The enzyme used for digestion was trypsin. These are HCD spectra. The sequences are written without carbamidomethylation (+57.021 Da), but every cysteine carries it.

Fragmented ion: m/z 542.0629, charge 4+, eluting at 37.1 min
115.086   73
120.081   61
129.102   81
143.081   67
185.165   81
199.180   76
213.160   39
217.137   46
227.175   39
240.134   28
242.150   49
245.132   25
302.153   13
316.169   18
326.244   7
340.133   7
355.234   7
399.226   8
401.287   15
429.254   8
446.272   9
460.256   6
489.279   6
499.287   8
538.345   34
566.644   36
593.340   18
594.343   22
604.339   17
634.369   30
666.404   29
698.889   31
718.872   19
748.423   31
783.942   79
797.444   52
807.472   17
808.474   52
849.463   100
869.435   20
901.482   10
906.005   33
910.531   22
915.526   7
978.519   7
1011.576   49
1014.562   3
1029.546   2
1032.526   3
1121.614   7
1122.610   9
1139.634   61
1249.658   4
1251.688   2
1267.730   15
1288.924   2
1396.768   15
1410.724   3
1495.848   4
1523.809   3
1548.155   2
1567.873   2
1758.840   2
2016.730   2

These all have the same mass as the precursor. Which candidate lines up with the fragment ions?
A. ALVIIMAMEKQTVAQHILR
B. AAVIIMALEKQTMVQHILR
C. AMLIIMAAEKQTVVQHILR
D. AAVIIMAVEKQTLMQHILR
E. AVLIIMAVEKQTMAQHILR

Result: D, AAVIIMAVEKQTLMQHILR. Totals of matched b and y ions: 3 for A, 14 for B, 5 for C, 23 for D and 3 for E.

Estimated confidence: 0.99
Fragment ions: 849.463 y14^2+, 185.165 VI-CO internal, 783.942 y13^2+, 199.180 II-CO internal, 115.086 a2, 143.081 b2, 1139.634 y9, 797.444 y6, 1011.576 y8, 242.150 b3, 217.137 IM-CO internal, 227.175 II internal, 213.160 VI internal, 566.644 y14^3+, 538.345 y4, 906.005 y15^2+, 748.423 y12^2+, 698.889 y11^2+, 634.369 y10^2+, 666.404 y5, 245.132 IM internal, 910.531 y7, 316.169 IMA internal, 604.339 y15^3+, 1396.768 y11, 401.287 y3, 1267.730 y10, 302.153 MAV internal, 1122.610 y9-NH3, 499.287 y12^3+, 399.226 y6^2+, 429.254 IIMA internal, 1121.614 y9-H2O, 326.244 VII internal, 355.234 b4, 1495.848 y12